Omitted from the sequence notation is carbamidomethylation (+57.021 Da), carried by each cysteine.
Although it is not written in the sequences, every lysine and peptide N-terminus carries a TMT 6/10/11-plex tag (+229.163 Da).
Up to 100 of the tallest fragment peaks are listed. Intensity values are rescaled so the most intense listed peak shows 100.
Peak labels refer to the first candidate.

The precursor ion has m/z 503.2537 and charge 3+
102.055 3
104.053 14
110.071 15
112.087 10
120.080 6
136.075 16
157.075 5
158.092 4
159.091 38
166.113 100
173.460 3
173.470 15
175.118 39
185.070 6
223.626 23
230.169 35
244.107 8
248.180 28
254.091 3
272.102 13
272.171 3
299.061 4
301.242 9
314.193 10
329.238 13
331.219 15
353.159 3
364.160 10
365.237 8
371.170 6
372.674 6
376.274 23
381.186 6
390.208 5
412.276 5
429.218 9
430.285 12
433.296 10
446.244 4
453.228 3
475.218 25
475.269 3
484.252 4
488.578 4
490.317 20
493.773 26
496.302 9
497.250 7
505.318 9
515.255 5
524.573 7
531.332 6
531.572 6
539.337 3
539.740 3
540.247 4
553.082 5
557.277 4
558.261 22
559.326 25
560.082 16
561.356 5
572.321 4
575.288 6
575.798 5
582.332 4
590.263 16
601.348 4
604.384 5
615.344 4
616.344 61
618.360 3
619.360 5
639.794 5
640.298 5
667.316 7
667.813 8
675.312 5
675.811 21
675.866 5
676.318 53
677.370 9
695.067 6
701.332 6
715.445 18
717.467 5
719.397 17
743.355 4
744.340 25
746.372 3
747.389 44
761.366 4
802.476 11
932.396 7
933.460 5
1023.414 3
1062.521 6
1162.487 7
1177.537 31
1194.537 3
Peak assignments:
- 175.118: y(1)
- 331.219: y(2)
- 166.113: y(2)++
- 446.244: y(3)
- 223.626: y(3)++
- 575.288: y(4)
- 761.366: y(5)
- 381.186: y(5)++
- 475.218: y(7)++
- 539.740: y(8)++
- 590.263: y(9)++
- 329.238: b(1)
- 430.285: b(2)
- 559.326: b(3)
- 616.344: b(4)
- 747.389: b(5)
- 933.460: b(6)
- 1177.537: b(8)
- 667.316: b(9)++
- 158.092: y(1)-NH3
- 314.193: y(2)-NH3
- 429.218: y(3)-NH3
- 557.277: y(4)-H2O
- 558.261: y(4)-NH3
- 743.355: y(5)-H2O
- 744.340: y(5)-NH3
- 372.674: y(5)-NH3++
- 932.396: y(7)-NH3
- 1162.487: y(9)-NH3
- 412.276: b(2)-H2O
- 301.242: a(1)
- 531.332: a(3)
- 719.397: a(5)
- 497.250: prec-H2O+++
- 102.055: imm(E)
- 104.053: imm(M)
- 112.087: imm(R-NH3)
- 159.091: imm(W)
- 230.169: whole tag
- 667.813: b(9)++ isotope
Putative IDs:
#1 VTEGMWEDRR: near certain
Molecular formula: C61[13C]4H103N18[15N]O20S; Monoisotopic mass: 1506.7452 Da; Mass error: -3.9 ppm; Cleavages seen: 9 of 9; From protein: Small ribosomal subunit protein mS41 (CTHT_0061600, G0SFC9); Location: 199-208; Organism: Chaetomium thermophilum; Residues the ladder does not order: none

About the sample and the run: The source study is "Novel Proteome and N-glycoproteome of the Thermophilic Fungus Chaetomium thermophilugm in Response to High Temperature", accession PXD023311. Taxon: Thermochaetoides thermophila. Sample conditions: strain: CGMCC 3.17990; material: mycelium; medium: CCM medium; time: 3 days growth; temperature: 30, 50 and 55 °C mixed in one TMT set; fraction: 12. The proteins had been digested by trypsin. MS instrument: Q Exactive Plus | fragmentation: HCD.